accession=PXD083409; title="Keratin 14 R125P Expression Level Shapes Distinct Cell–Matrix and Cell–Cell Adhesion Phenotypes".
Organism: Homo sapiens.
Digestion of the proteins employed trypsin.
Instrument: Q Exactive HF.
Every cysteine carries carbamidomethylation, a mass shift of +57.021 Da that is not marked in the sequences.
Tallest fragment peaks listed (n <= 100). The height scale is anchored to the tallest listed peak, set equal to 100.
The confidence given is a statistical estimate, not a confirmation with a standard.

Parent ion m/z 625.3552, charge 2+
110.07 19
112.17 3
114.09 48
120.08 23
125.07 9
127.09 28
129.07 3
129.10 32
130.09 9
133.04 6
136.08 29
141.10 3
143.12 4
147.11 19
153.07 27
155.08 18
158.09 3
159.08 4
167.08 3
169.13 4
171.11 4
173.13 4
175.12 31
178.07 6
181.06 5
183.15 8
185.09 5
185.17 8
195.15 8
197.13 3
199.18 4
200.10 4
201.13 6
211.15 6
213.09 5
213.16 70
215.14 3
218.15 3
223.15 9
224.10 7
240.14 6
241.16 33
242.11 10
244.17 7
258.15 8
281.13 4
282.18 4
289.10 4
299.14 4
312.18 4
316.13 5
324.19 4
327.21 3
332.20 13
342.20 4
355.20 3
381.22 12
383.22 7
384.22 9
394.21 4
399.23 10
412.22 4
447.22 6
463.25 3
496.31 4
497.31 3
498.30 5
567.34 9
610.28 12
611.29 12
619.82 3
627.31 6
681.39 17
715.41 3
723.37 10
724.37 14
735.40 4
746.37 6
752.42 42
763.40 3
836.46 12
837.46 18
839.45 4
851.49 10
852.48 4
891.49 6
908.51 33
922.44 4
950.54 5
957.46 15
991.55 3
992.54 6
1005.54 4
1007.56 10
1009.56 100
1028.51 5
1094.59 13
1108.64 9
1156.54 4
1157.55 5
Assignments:
  175.12 y1 +R
  312.18 y2 +H
  383.22 y3 +A
  496.31 y4 +L
  567.34 y5 +A
  681.39 y6 +N
  752.42 y7 +A
  851.49 y8 +V
  908.51 y9 +G
  1009.56 y10 +T
  1108.64 y11 +V
  241.16 b2 +(ac)-VV
  342.20 b3 +T
  399.23 b4 +G
  498.30 b5 +V
  158.09 y1-NH3
  735.40 y7-NH3
  891.49 y9-NH3
  991.55 y10-H2O
  992.54 y10-NH3
  223.15 b2-H2O
  324.19 b3-H2O
  381.22 b4-H2O
  114.09 a1
  213.16 a2
  143.12 int(VA-CO)
  159.08 int(TG)
  171.11 int(VA)
  173.13 int(VT-CO)
  201.13 int(VT)
  240.14 int(VTG-H2O)
  258.15 int(VTG)
  110.07 H immonium
Rank 1: (ac)-VVTGVANALAHR [80%]